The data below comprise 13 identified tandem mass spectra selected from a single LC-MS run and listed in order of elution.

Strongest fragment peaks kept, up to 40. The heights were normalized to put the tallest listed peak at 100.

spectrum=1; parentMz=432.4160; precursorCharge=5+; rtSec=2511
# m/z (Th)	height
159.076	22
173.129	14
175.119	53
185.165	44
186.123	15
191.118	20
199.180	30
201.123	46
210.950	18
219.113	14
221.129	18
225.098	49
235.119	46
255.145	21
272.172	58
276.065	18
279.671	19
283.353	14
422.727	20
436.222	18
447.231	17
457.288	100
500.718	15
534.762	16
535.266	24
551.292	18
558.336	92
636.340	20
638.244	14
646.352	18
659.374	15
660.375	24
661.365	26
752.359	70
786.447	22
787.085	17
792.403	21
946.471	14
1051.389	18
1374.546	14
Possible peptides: {"LVSHFYGHGDVC[Carbamidomethyl]DLTGKPR": "90%"}
PTMs: carbamidomethylation on C12; Chemical formula: C95H144N28O28S; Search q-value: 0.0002; Observed mass: 2157.044 Da; Stretches of unproven order: L1-V11, D13-L14, G16-K17
Fragment ions: y1 (175.119) | a2 (185.165) | y2-NH3 (255.145) | y2 (272.172) | y5++ (279.671) | y4 (457.288) | y5 (558.336) | y7 (786.447) | y8 (946.471)

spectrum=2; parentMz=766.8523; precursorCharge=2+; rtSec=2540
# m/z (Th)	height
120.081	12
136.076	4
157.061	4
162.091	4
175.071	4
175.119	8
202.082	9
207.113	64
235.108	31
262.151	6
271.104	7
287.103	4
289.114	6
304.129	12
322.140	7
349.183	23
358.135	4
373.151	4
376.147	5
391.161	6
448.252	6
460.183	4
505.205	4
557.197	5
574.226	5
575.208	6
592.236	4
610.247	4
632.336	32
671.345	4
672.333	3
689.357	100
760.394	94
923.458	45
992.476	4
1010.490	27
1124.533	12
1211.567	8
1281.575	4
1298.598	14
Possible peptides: {"SFSSNSYAGPSVSSR": "99%"}
PTMs: none; Chemical formula: C64H97N19O25; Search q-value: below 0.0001; Observed mass: 1531.690 Da; Stretches of unproven order: S1-F2, P10-S11
Fragment ions: Imm-F (120.081) | Imm-Y (136.076) | int(SS-H2O) (157.061) | int(SS) (175.071) | y1 (175.119) | int(SN) (202.082) | a2 (207.113) | b2 (235.108) | y2 (262.151) | int(SSN-H2O) (271.104) | int(SSN) (289.114) | b3-H2O (304.129) | b3 (322.140) | y3 (349.183) | int(SSNS) (376.147) | b4-H2O (391.161) | y4 (448.252) | b5-H2O (505.205) | b6-H2O (592.236) | b6 (610.247) | y6 (632.336) | y7-H2O (671.345) | y7-NH3 (672.333) | y7 (689.357) | y8 (760.394) | y9 (923.458) | y10-H2O (992.476) | y10 (1010.490) | y11 (1124.533) | y12 (1211.567) | y13-NH3 (1281.575) | y13 (1298.598)

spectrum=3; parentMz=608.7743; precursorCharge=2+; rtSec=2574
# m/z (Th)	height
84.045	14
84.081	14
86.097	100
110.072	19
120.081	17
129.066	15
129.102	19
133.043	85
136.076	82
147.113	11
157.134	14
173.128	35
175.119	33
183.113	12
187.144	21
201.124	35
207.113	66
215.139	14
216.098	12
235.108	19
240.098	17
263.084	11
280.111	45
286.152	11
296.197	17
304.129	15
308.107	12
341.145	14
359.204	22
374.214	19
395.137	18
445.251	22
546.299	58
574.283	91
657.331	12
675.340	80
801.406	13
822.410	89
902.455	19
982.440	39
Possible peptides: {"AYC[Carbamidomethyl]FETAAQR": "99%"}
PTMs: carbamidomethylation on C3; Chemical formula: C52H77N15O17S; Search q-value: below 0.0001; Observed mass: 1215.534 Da; Stretches of unproven order: A1-Y2, A8-Q9
Fragment ions: Imm-E-H2O (84.045) | Imm-F (120.081) | Imm-C(cam) (133.043) | Imm-Y (136.076) | y1 (175.119) | a2 (207.113) | b2 (235.108) | int(C[Carbamidomethyl]F-CO) (280.111) | y2-NH3 (286.152) | int(C[Carbamidomethyl]F) (308.107) | y3 (374.214) | b3 (395.137) | y4 (445.251) | y5 (546.299) | y6-H2O (657.331) | y6 (675.340) | y7 (822.410) | y8 (982.440)

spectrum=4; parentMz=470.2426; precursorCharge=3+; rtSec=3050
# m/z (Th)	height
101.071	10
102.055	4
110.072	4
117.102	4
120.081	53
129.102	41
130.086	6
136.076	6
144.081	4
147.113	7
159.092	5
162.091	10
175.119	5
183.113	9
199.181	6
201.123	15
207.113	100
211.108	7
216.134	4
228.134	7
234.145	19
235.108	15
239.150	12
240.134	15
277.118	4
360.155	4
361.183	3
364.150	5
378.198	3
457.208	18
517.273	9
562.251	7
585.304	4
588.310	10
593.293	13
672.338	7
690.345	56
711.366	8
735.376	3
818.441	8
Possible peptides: {"SFEVQKPPFDSK": "99%"}
PTMs: none; Chemical formula: C65H97N15O20; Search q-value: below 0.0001; Observed mass: 1407.706 Da; Stretches of unproven order: S1-F2, V4-Q5, P8-D10
Fragment ions: Imm-Q (101.071) | Imm-E (102.055) | Imm-F (120.081) | y1-H2O (129.102) | y1-NH3 (130.086) | y1 (147.113) | a2 (207.113) | y2-H2O (216.134) | int(VQ) (228.134) | y2 (234.145) | b2 (235.108) | int(FE) (277.118) | int(PFD) (360.155) | b3 (364.150) | int(PPFD) (457.208) | y5 (593.293) | y6-H2O (672.338) | y6 (690.345) | y7 (818.441)

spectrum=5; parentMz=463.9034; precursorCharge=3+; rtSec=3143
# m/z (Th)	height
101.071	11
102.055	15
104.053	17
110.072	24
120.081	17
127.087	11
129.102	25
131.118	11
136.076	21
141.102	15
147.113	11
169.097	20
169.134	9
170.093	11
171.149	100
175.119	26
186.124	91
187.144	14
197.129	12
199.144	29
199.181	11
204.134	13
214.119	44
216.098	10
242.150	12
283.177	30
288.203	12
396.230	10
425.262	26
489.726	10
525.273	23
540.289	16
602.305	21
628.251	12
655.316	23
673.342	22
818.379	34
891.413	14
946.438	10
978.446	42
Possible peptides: {"VVNVSSMAHNFGK": "99%"}
PTMs: none; Chemical formula: C60H96N18O18S; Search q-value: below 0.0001; Observed mass: 1388.688 Da; Stretches of unproven order: N3-V4, S6-M7, H9-F11
Fragment ions: Imm-M (104.053) | Imm-H (110.072) | Imm-F (120.081) | y1-H2O (129.102) | y1 (147.113) | a2 (171.149) | y2-H2O (186.124) | b2 (199.144) | y2 (204.134) | y9++ (489.726) | y5 (602.305) | y6 (673.342) | y8 (891.413) | y9 (978.446)

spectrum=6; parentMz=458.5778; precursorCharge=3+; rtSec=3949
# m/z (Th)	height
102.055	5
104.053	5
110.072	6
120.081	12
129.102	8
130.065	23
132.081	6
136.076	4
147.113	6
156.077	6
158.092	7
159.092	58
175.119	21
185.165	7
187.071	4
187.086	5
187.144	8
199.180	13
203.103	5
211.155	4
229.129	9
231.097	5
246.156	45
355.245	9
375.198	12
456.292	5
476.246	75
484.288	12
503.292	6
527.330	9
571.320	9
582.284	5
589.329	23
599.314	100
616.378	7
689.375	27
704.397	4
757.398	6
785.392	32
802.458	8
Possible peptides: {"RVVEDWLTEAR": "99%"}
PTMs: none; Chemical formula: C60H96N18O19; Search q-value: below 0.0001; Observed mass: 1372.712 Da; Stretches of unproven order: R1-V3
Fragment ions: Imm-E (102.055) | b2-NH3++ (120.081) | y1-NH3 (158.092) | Imm-W (159.092) | y1 (175.119) | int(TE-CO) (203.103) | y2-NH3 (229.129) | int(TE) (231.097) | y2 (246.156) | b3 (355.245) | y3 (375.198) | a4 (456.292) | y4 (476.246) | b4 (484.288) | y5-H2O (571.320) | b5-NH3 (582.284) | y5 (589.329) | b5 (599.314) | y6-H2O (757.398) | b6 (785.392)

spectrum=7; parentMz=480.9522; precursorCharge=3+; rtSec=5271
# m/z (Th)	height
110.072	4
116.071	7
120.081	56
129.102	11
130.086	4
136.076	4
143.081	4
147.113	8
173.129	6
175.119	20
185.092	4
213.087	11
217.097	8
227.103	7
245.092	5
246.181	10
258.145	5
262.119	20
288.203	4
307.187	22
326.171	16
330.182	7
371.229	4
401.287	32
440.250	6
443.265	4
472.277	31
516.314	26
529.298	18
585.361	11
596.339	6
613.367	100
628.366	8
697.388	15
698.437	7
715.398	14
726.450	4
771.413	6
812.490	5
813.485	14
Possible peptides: {"KELSAVSLPDIIR": "99%"}
PTMs: none; Chemical formula: C64H113N17O20; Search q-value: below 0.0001; Observed mass: 1439.835 Da; Stretches of unproven order: K1-E2, S4-A5
Fragment ions: y1 (175.119) | int(PD-CO) (185.092) | int(PD) (213.087) | b2 (258.145) | y2 (288.203) | y5++ (307.187) | int(LPD) (326.171) | b3 (371.229) | y3 (401.287) | b4-H2O (440.250) | y4 (516.314) | b5 (529.298) | y5-NH3 (596.339) | y5 (613.367) | b6 (628.366) | b7-H2O (697.388) | b7 (715.398) | y6 (726.450) | y7 (813.485)

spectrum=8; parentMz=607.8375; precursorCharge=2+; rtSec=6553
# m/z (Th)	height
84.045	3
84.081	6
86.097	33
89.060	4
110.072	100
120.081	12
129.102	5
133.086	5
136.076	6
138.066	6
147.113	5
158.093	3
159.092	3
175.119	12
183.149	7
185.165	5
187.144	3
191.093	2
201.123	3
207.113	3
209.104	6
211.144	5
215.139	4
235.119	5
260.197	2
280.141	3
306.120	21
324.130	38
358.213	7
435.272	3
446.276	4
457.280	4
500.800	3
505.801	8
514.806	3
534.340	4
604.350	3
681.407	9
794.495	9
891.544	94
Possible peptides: {"DAHPLFVFLR": "99%"}
PTMs: none; Chemical formula: C59H87N15O13; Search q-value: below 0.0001; Observed mass: 1213.660 Da; Stretches of unproven order: D1-A2, F8-L9
Fragment ions: Imm-L/I (86.097) | Imm-H (110.072) | Imm-F (120.081) | y1-NH3 (158.093) | y1 (175.119) | int(PL-CO) (183.149) | int(AH) (209.104) | int(PL) (211.144) | int(HP) (235.119) | b3-H2O (306.120) | b3 (324.130) | int(PLF) (358.213) | y3 (435.272) | y7++ (446.276) | int(PLFV) (457.280) | y8++ (514.806) | y4 (534.340) | int(PLFVF) (604.350) | y5 (681.407) | y6 (794.495) | y7 (891.544)

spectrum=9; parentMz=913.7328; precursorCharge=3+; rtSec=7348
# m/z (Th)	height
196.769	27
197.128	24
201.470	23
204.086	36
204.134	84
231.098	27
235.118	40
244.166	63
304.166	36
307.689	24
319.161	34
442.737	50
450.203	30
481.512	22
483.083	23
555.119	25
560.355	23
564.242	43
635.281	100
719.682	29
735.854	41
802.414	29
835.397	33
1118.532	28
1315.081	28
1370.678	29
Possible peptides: {"FGVAQIGEFYGATEC[Carbamidomethyl]NC[Carbamidomethyl]SIANMDGK": "90%"}
PTMs: carbamidomethylation on C15 and carbamidomethylation on C17; Chemical formula: C116H175N31O40S3; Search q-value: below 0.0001; Observed mass: 2738.177 Da; Stretches of unproven order: F1-V3, A4-E8, F9-C17, S18-I19, G24-K25
Fragment ions: y2 (204.134) | int(TE) (231.098) | b3 (304.166) | y3 (319.161) | y4 (450.203) | y5 (564.242) | y6 (635.281) | b8 (802.414) | y8 (835.397)

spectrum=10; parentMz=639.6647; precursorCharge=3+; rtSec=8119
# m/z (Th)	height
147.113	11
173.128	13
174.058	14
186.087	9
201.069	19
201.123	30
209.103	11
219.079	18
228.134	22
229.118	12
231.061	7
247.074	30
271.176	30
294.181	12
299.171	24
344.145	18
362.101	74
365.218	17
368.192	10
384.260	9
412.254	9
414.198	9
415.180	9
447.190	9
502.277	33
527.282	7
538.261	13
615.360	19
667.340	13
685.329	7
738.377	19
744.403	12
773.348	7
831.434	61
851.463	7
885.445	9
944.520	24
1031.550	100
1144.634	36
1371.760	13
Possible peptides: {"MDDLAGGLISLSELHAFK": "99%"}
PTMs: none; Chemical formula: C85H137N21O27S; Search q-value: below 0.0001; Observed mass: 1915.972 Da; Stretches of unproven order: M1-D2, L4-A5, G6-L8
Fragment ions: y1 (147.113) | int(IS-CO) (173.128) | int(AGG) (186.087) | int(IS) (201.123) | int(HA) (209.103) | a2 (219.079) | int(GGL) (228.134) | int(DL) (229.118) | int(DD) (231.061) | b2 (247.074) | y2 (294.181) | int(LAGG) (299.171) | int(DDL) (344.145) | b3 (362.101) | y3 (365.218) | int(DDLA) (415.180) | y4 (502.277) | y5 (615.360) | y6 (744.403) | b8 (773.348) | y7 (831.434) | y8 (944.520) | y9 (1031.550) | y10 (1144.634) | y13 (1371.760)

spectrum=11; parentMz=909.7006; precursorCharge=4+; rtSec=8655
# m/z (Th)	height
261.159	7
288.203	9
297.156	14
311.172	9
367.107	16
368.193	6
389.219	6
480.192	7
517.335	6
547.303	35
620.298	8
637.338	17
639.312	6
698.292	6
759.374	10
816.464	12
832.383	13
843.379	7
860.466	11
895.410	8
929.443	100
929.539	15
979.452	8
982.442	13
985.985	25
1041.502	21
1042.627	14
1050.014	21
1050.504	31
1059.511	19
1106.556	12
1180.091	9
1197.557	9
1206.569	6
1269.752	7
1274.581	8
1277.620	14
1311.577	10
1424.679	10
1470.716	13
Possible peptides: {"NLPAQATEYAFAFIQIPQDEDARADVVDC[Carbamidomethyl]IVR": "90%"}
PTMs: carbamidomethylation on C29; Chemical formula: C160H247N43O52S; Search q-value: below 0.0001; Observed mass: 3634.773 Da; Stretches of unproven order: N1-T7, E8-A10, F11-A12, P17-D19, E20-D21, A22-D25, V26-D28, C29-R32
Fragment ions: int(FI) (261.159) | int(PAQ) (297.156) | int(PAQA) (368.193) | int(FIQ) (389.219) | y4 (547.303) | y11++ (637.338) | y13++ (759.374) | y7 (860.466) | y16++ (929.443) | y17++ (985.985) | b10-H2O (1041.502) | y18++ (1050.014) | b10 (1059.511) | y19++ (1106.556) | y20++ (1180.091) | b12 (1277.620) | b13 (1424.679) | y25++ (1470.716)

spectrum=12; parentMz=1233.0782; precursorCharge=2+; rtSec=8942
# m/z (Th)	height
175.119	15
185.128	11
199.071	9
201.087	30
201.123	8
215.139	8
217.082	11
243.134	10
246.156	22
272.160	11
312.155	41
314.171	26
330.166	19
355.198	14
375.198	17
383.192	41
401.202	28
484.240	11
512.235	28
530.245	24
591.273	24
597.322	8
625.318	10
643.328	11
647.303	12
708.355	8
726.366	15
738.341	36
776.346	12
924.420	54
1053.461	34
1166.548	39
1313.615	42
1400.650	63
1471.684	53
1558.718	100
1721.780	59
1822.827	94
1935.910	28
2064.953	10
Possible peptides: {"ESLAEITYSASFLEWFSEEAR": "99%"}
PTMs: none; Chemical formula: C112H161N25O38; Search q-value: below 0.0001; Observed mass: 2464.142 Da; Stretches of unproven order: E1-S2, S17-E18
Fragment ions: y1 (175.119) | int(LA) (185.128) | b2-H2O (199.071) | int(AE) (201.087) | int(SL) (201.123) | int(IT) (215.139) | b2 (217.082) | int(EI) (243.134) | y2 (246.156) | int(SLA) (272.160) | b3-H2O (312.155) | int(LAE) (314.171) | b3 (330.166) | y3 (375.198) | b4-H2O (383.192) | b4 (401.202) | b5-H2O (512.235) | b5 (530.245) | y5 (591.273) | b6-H2O (625.318) | b6 (643.328) | b7-H2O (726.366) | y6 (738.341) | y7 (924.420) | y8 (1053.461) | y9 (1166.548) | y10 (1313.615) | y11 (1400.650) | y12 (1471.684) | y13 (1558.718) | y14 (1721.780) | y15 (1822.827) | y16 (1935.910) | y17 (2064.953)

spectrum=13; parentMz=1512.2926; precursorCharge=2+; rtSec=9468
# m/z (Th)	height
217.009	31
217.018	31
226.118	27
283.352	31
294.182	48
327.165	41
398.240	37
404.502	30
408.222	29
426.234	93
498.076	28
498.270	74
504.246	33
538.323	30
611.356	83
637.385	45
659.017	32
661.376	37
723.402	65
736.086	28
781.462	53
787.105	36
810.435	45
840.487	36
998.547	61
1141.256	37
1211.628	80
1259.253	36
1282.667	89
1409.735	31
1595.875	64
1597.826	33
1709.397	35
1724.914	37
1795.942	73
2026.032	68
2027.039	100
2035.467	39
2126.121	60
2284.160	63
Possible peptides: {"TGPAVTTLSAVTEAESLIADSEVAVIGFFK": "90%"}
PTMs: none; Chemical formula: C136H219N31O46; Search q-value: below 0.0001; Observed mass: 3022.571 Da; Stretches of unproven order: T1-A4, T6-V11, T12-E13, S16-I18, D20-V23, A24-V25, G27-F28, F29-K30
Fragment ions: int(GPA) (226.118) | y2 (294.182) | b4 (327.165) | a5 (398.240) | b5-H2O (408.222) | b5 (426.234) | y4 (498.270) | y5 (611.356) | b8-H2O (723.402) | y7 (781.462) | b9-H2O (810.435) | b11 (998.547) | y11 (1211.628) | y12 (1282.667) | y15 (1595.875) | y16 (1724.914) | y17 (1795.942) | y19 (2026.032) | y19 isotope (2027.039)

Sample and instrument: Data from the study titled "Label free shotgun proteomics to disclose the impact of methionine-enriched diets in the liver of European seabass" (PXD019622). The sample was sourced from Dicentrarchus labrax. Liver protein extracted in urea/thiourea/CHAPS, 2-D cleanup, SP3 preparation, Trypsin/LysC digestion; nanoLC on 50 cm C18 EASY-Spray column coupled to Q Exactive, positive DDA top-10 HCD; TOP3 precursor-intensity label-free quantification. Conditions of this sample: material: liver; time: 85 days of feeding. Protease used: trypsin. The data come from Q Exactive.